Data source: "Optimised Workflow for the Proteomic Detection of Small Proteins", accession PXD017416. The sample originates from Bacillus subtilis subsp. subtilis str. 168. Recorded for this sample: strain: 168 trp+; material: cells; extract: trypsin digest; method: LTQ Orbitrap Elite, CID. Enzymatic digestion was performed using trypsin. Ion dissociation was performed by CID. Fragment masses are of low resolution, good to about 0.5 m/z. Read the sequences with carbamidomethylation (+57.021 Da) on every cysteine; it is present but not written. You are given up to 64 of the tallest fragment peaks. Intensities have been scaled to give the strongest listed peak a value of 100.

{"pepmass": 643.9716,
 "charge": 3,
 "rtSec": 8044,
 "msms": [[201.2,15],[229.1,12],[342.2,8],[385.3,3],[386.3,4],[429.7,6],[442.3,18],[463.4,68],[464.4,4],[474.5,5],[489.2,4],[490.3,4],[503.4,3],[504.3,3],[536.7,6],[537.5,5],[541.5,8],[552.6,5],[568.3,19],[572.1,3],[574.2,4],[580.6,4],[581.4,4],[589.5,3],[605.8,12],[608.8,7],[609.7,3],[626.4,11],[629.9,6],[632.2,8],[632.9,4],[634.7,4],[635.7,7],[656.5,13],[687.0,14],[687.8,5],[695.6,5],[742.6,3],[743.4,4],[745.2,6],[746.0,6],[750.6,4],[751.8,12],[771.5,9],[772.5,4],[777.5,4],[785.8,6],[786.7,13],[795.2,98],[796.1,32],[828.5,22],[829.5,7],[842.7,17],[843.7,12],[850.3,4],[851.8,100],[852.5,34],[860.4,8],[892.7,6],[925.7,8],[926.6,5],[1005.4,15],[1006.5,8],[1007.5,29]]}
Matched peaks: y4 = 442.3; y5 +V = 541.5; y6 +D = 656.5; y7 +D = 771.5; y8 +G = 828.5; y9++ +P = 463.4; y10++ +F = 536.7; y11++ +D(+21.98) = 605.8; y12++ +Y = 687.0; y13++ +E = 751.8; y14++ +S = 795.2; y15++ +L = 851.8; b2 +DL = 229.1; b3 +L = 342.2; b8 = 1005.4; b8++ = 503.4; a2 = 201.2; y7 isotope = 772.5; y8 isotope = 829.5; b8 isotope = 1006.5
Sequence: DLLSEYDFPGDDVPVVK + a sodium ion in place of a proton (+21.982 Da) (site open)
Confidence in the match: 90%
From protein: Elongation factor Tu (tuf, P33166)
Protein's organism: Bacillus subtilis